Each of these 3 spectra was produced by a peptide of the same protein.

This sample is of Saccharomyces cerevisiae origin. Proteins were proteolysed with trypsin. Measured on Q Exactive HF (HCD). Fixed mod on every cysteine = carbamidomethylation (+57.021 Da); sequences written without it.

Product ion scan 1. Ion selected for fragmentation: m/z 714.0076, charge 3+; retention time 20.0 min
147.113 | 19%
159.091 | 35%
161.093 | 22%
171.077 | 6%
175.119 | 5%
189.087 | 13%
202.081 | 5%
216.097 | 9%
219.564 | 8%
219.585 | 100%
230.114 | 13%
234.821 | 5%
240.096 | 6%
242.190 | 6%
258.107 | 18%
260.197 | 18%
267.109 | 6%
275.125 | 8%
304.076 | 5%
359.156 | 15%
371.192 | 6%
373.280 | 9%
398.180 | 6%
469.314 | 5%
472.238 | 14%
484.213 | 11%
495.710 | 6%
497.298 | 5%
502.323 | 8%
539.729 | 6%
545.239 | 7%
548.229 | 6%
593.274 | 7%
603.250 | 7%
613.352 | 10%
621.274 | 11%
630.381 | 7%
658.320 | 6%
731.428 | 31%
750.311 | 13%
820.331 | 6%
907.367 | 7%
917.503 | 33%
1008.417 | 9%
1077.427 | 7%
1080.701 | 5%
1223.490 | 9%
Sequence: TSSAHHEGSNSQWTQELLK
Confidence: 99%
Annotated peaks: 147.113 = y1, 159.091 = immonium W, 161.093 = a2, 171.077 = b2-H2O, 189.087 = b2, 202.081 = internal SN, 216.097 = internal SQ, 230.114 = internal TQ, 258.107 = b3-H2O, 260.197 = y2, 267.109 = internal HE, 275.125 = internal HH, 359.156 = internal TQE, 371.192 = internal QEL, 373.280 = y3, 472.238 = internal TQEL, 484.213 = b5, 495.710 = b10-H2O++, 502.323 = y4, 545.239 = internal WTQE, 548.229 = b11++, 593.274 = a6, 603.250 = b12-H2O++, 613.352 = y5-NH3, 621.274 = b6, 630.381 = y5, 731.428 = y6, 750.311 = b7, 917.503 = y7, 1008.417 = b10, 1077.427 = b11-H2O, 1223.490 = b12

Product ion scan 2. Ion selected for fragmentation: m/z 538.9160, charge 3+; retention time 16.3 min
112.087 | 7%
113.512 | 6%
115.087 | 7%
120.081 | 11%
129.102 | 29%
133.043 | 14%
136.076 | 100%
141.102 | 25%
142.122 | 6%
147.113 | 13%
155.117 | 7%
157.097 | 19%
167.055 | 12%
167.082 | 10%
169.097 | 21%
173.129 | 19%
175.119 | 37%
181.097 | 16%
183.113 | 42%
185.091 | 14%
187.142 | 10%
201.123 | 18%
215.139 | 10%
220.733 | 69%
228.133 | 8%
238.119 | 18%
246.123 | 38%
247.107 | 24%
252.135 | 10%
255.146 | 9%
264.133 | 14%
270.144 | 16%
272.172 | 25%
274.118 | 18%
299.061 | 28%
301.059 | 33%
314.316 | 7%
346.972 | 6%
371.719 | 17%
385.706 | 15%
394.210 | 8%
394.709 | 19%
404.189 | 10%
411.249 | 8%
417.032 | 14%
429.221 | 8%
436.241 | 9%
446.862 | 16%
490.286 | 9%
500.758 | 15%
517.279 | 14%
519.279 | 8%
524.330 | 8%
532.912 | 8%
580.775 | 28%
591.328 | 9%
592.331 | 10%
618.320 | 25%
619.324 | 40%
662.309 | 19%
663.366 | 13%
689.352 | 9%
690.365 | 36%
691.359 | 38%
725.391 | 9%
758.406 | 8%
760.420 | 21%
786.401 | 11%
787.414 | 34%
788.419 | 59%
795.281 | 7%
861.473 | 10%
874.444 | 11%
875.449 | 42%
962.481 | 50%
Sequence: QYYCEESNLRPR
Confidence: 99%
Annotated peaks: 112.087 = immonium R-NH3, 133.043 = immonium C(cam), 136.076 = immonium Y, 175.119 = y1, 255.146 = y2-NH3, 264.133 = a2, 272.172 = y2, 274.118 = b2-H2O, 371.719 = y6++, 411.249 = y3-NH3, 436.241 = y7++, 500.758 = y8++, 524.330 = y4-NH3, 532.912 = parent-H2O+++, 580.775 = y9++, 662.309 = y10++

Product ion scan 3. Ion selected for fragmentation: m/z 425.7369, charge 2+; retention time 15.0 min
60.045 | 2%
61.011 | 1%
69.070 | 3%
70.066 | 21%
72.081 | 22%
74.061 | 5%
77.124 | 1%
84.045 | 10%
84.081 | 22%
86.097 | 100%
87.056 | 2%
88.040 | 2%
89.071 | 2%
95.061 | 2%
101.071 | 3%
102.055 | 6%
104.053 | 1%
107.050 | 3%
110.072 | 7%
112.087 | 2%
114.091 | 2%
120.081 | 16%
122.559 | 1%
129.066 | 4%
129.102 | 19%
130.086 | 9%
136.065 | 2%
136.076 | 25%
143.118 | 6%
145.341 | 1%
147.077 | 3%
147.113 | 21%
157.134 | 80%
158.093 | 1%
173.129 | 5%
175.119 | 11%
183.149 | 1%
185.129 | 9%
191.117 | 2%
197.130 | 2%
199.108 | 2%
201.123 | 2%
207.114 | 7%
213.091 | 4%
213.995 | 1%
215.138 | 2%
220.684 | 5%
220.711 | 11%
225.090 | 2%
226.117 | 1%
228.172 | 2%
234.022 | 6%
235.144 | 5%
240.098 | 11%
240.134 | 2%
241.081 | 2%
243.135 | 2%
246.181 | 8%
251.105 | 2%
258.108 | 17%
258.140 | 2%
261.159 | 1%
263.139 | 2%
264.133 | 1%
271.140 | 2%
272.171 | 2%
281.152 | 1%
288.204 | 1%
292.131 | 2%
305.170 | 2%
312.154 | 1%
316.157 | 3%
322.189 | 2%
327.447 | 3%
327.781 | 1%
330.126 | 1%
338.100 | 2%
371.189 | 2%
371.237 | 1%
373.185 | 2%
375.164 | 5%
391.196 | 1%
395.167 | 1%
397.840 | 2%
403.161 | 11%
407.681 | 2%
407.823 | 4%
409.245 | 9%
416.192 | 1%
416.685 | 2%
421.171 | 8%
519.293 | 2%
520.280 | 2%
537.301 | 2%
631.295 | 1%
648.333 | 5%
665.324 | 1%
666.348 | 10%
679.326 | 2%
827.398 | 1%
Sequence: AIEQYVK
Confidence: 98%
Annotated peaks: 72.081 = immonium V, 84.045 = immonium E-H2O, 84.081 = immonium K-NH3, 86.097 = immonium L/I, 101.071 = immonium Q, 102.055 = immonium E, 129.102 = y1-H2O, 130.086 = y1-NH3, 136.076 = immonium Y, 147.113 = y1, 157.134 = a2, 185.129 = b2, 215.138 = internal IE-CO, 228.172 = y2-H2O, 235.144 = internal YV-CO, 240.098 = internal EQ-H2O, 243.135 = internal IE, 246.181 = y2, 258.108 = internal EQ, 263.139 = internal YV, 264.133 = internal QY-CO, 292.131 = internal QY, 391.196 = internal QYV, 403.161 = internal EQY-H2O, 409.245 = y3, 421.171 = internal EQY, 519.293 = y4-H2O, 520.280 = y4-NH3, 537.301 = y4, 648.333 = y5-H2O, 666.348 = y5

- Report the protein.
  Cullin-8 (RTT101, P47050).

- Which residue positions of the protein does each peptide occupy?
  QYYCEESNLRPR (273-284), AIEQYVK (430-436), TSSAHHEGSNSQWTQELLK (765-783).

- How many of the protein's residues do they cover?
  In residues: 38 of 842, or 5%.